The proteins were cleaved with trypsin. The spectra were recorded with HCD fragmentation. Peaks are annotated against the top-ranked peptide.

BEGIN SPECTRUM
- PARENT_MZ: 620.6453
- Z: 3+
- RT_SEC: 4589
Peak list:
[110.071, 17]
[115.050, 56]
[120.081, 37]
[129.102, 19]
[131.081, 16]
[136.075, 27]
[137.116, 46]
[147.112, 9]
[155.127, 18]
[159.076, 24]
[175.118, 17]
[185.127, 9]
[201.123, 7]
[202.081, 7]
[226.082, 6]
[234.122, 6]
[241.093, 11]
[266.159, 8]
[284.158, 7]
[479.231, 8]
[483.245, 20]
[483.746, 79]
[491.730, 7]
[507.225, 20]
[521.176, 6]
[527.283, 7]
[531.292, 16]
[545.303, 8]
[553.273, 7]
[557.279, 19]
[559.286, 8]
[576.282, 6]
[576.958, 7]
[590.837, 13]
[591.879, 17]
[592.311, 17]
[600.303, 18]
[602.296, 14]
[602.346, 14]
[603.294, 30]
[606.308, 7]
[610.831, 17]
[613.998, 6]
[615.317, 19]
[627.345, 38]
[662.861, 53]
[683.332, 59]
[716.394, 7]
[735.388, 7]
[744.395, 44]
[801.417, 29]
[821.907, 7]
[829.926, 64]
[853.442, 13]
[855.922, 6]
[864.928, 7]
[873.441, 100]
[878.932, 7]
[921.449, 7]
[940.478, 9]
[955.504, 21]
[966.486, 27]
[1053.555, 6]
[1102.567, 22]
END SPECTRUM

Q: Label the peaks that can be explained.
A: 147.112 is y1 +K, 602.346 is y5, 716.394 is y6 +N, 853.442 is y7 +H, 940.478 is y8 +S, 1053.555 is y9 +I, 527.283 is y9²⁺, 627.345 is y11²⁺ +TV, 662.861 is y12²⁺ +A, 744.395 is y13²⁺ +Y, 801.417 is y14²⁺ +N, 829.926 is y15²⁺ +G, 873.441 is y16²⁺ +S, 115.050 is b1 +(carb)-A, 202.081 is b2 +S, 129.102 is y1-H2O, 735.388 is y13-H2O²⁺, 864.928 is y16-NH3²⁺, 241.093 is b3-H2O, 201.123 is internal TV, 110.071 is H immonium, 136.075 is Y immonium

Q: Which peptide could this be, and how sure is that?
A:
#1 (carb)-ASGNYATVISHNPETKK (confident)